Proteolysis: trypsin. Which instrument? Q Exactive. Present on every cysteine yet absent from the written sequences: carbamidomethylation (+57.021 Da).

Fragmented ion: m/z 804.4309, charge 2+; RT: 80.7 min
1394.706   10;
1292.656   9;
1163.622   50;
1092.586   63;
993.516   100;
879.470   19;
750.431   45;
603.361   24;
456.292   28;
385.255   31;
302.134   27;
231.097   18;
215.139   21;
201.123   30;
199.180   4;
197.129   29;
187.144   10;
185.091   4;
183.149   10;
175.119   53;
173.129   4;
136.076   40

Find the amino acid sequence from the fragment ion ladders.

Since the precursor at m/z 804.4309 has charge 2+, its neutral mass is 1606.847 Da.

y-ion ladder, read starting at the C-terminus, from H2O plus a proton (19.018):
y1 175.119: +156.101 = R
y3 385.255: +210.136 = maybe L/I + P; order not shown
y4 456.292: +71.037 = A
y5 603.361: +147.069 = F
y6 750.431: +147.070 = F
y7 879.470: +129.039 = E
y8 993.516: +114.046 = N
y9 1092.586: +99.070 = V
y10 1163.622: +71.036 = A
y11 1292.656: +129.034 = E
Between the last y ion and the whole peptide (MH+): 315.20 = a stretch that the mass alone does not identify

That gives [gap 315.20]EAVNEFFA[gap 210.136]R; these steps do not settle the rest.

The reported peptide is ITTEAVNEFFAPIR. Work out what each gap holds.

315.20 Da is ITT, whose residues add up to 315.179.
210.136 Da is PI, whose residues add up to 210.137.
Peptide mass: 1606.836 Da (calculated).

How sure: 90%
Peak annotations:
  993.516 y8
  1092.586 y9
  175.119 y1
  1163.622 y10
  750.431 y6
  385.255 y3
  197.129 b2-H2O
  456.292 y4
  302.134 int(TEA)
  603.361 y5
  215.139 b2
  879.470 y7
  231.097 int(TE)
  187.144 a2
  1292.656 y11